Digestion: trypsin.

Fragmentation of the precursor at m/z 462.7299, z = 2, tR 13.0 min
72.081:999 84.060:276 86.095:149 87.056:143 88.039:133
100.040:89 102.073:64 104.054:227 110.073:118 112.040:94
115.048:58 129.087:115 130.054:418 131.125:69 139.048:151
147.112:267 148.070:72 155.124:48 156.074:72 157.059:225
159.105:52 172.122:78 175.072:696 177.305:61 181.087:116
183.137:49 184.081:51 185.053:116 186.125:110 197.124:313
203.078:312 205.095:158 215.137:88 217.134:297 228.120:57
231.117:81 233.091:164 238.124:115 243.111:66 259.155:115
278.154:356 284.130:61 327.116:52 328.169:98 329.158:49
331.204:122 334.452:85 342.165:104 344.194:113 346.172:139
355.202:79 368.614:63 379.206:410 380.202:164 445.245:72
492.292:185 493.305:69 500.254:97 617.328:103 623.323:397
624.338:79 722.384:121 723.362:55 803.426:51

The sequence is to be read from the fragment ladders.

A neutral mass of 923.445 Da follows from the precursor at m/z 462.7299 with charge 2+.

y ions, from the C-terminus, starting at water plus a proton (19.018):
y1 147.112: +128.094 = K
y2 278.154: +131.042 = M
y3 379.206: +101.052 = T
y4 492.292: +113.086 = L/I
y5 623.323: +131.031 = M
y6 722.384: +99.061 = V
Step from the last y ion to MH+: 202.07 = a gap that could be A + M, or C + V, or D + S

The steps fix [202.07 Da]VMLTMK, where a mass stands for residues that they leave open. L is written for L/I.

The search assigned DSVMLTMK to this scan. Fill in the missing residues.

DS weighs 202.059, for the gap of 202.07.
Its calculated mass is 923.446 Da, and the precursor gives 923.445.

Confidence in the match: 99%
Explained peaks: Imm-V = 72.081, a(2) = 175.072, y(3) = 379.206, y(5) = 623.323, y(2) = 278.154, internal-LT-H2O = 197.124, y(1) = 147.112, Imm-M = 104.054, y(4) = 492.292, internal-TM = 233.091, y(3) 13C = 380.202, Imm-L/I = 86.095, a(1) = 88.039, y(6) = 722.384, b(2)-H2O = 185.053, y(4)-NH3^2 = 238.124, internal-VML = 344.194, internal-LT = 215.137, internal-VM = 231.117, internal-VMLT = 445.245, b(3)-H2O = 284.130